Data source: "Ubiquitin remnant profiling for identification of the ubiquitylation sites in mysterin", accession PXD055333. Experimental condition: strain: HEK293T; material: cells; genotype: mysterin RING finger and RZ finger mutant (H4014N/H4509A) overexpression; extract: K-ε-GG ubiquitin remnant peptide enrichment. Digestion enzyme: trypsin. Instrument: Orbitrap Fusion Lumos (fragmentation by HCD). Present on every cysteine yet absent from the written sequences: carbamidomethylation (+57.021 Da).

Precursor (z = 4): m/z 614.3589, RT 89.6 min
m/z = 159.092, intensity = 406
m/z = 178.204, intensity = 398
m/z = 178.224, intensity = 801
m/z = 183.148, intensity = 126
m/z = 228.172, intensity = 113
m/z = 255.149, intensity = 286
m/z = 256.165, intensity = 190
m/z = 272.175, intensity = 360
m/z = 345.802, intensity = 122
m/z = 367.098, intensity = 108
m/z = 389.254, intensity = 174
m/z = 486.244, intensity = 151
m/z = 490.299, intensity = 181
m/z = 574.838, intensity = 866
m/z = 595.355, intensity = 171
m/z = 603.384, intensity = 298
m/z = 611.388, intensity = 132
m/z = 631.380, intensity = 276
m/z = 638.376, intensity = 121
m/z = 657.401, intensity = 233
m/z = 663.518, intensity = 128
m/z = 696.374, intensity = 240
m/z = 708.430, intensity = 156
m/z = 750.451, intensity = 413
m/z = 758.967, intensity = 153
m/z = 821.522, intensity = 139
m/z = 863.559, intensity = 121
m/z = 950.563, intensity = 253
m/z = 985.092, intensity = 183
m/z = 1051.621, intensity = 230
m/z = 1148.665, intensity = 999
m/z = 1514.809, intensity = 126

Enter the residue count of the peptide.
Length: 21 residues.

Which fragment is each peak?
y3+	389.254
y4+	490.299
y5+	603.384
y6+	750.451
y8+	950.563
y9+	1051.621
y10+	1148.665
y10++	574.838
y11++	631.380
y14++	758.967
y17++	985.092
b4+	486.244
b6+	696.374
a2+	272.175
int AAI	256.165
int PIK(+114.04)AA	595.355
imm. W	159.092

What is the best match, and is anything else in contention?
WLGEPIK(+114.04)AAILPTSIFLTNKK
Confidence: near certain, 99%

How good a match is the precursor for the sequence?
The calculated m/z comes out at 614.3584, for an error of +0.8 ppm.

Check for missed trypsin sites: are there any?
The number of missed sites is 1: after K20.

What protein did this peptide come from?
Protein arginine N-methyltransferase 5 (PRMT5, O14744), residues 221 to 241.